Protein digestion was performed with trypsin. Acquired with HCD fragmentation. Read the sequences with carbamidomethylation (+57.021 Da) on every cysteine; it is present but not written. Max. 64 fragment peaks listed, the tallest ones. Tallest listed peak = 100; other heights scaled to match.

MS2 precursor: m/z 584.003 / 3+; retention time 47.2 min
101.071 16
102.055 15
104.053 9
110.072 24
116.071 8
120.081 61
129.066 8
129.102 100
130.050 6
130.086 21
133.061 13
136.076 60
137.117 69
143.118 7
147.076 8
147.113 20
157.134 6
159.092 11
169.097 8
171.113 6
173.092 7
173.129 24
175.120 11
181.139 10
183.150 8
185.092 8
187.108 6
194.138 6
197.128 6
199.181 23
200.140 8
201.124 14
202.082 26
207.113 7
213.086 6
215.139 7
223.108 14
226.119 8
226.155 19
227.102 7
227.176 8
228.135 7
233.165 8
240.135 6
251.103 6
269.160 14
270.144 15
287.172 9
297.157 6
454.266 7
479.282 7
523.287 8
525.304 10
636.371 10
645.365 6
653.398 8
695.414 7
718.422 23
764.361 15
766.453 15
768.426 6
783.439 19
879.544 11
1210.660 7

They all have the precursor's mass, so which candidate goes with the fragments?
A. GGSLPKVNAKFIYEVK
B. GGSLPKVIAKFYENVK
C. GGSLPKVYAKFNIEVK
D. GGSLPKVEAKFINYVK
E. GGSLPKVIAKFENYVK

D.

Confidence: 99%
Fragment assignments: 147.11 (y1); 523.29 (y4); 636.37 (y5); 783.44 (y6); 718.42 (y12^2+); 202.08 (b3); 768.43 (b8); 129.10 (y1-18); 130.09 (y1-17); 766.45 (y13-17^2+); 297.16 (b4-18); 454.27 (int(PKVE)); 525.30 (int(PKVEA)); 653.40 (int(PKVEAK)); 102.06 (imm(E)); 120.08 (imm(F)); 136.08 (imm(Y))